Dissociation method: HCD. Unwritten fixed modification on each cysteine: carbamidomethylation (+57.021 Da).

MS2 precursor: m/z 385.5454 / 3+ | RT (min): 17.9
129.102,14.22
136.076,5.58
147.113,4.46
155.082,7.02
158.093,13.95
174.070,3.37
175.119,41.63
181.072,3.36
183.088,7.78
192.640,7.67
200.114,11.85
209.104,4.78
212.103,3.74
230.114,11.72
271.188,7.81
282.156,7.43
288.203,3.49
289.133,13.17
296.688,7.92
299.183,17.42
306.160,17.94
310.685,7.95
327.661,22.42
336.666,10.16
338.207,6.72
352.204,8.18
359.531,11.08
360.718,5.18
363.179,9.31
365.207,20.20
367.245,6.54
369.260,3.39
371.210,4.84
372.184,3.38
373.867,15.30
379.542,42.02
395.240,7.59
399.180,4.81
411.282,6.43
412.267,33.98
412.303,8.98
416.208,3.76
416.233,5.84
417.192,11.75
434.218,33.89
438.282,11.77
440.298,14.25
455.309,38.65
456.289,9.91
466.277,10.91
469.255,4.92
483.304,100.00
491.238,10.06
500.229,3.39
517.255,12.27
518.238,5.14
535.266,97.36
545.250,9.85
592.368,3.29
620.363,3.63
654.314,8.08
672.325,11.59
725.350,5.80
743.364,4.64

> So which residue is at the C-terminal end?
It is arginine (R).

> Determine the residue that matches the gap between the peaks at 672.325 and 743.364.
It works out to 71.039, which fits alanine (A) (residue mass 71.037).

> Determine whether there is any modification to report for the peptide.
Yes, it carries carbamylation on the N-terminus.

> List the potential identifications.
- [+43.0058]-RVIAHTQMR (very strong)

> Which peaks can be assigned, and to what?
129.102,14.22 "unknown"
136.076,5.58 "unknown"
147.113,4.46 "unknown"
155.082,7.02 "unknown"
158.093,13.95 "y1-NH3"
174.070,3.37 "unknown"
175.119,41.63 "y1"
181.072,3.36 "unknown"
183.088,7.78 "unknown"
192.640,7.67 "unknown"
200.114,11.85 "b1"
209.104,4.78 "int AH"
212.103,3.74 "int TQ-H2O"
230.114,11.72 "int TQ"
271.188,7.81 "a2"
282.156,7.43 "b2-NH3"
288.203,3.49 "unknown"
289.133,13.17 "y2-NH3"
296.688,7.92 "unknown"
299.183,17.42 "b2"
306.160,17.94 "y2"
310.685,7.95 "b5++"
327.661,22.42 "y5-H2O++"
336.666,10.16 "y5++"
338.207,6.72 "unknown"
352.204,8.18 "b6-H2O++"
359.531,11.08 "unknown"
360.718,5.18 "unknown"
363.179,9.31 "y6-H2O++"
365.207,20.20 "unknown"
367.245,6.54 "unknown"
369.260,3.39 "unknown"
371.210,4.84 "unknown"
372.184,3.38 "y6++"
373.867,15.30 "unknown"
379.542,42.02 "prec-H2O+++"
395.240,7.59 "b3-NH3"
399.180,4.81 "unknown"
411.282,6.43 "unknown"
412.267,33.98 "b3"
412.303,8.98 "unknown"
416.208,3.76 "y3-H2O"
416.233,5.84 "b7-H2O++"
417.192,11.75 "y3-NH3"
434.218,33.89 "y3"
438.282,11.77 "unknown"
440.298,14.25 "unknown"
455.309,38.65 "a4"
456.289,9.91 "unknown"
466.277,10.91 "b4-NH3"
469.255,4.92 "y8-H2O++"
483.304,100.00 "b4"
491.238,10.06 "unknown"
500.229,3.39 "unknown"
517.255,12.27 "y4-H2O"
518.238,5.14 "y4-NH3"
535.266,97.36 "y4"
545.250,9.85 "unknown"
592.368,3.29 "a5"
620.363,3.63 "b5"
654.314,8.08 "y5-H2O"
672.325,11.59 "y5"
725.350,5.80 "y6-H2O"
743.364,4.64 "y6"

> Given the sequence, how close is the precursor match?
The deviation from the calculated m/z of 385.5452 is +0.5 ppm.

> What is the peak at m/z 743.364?
Ion: y6. m/z: 743.364. Corresponds to the last 6 residues (AHTQMR), charge 1+.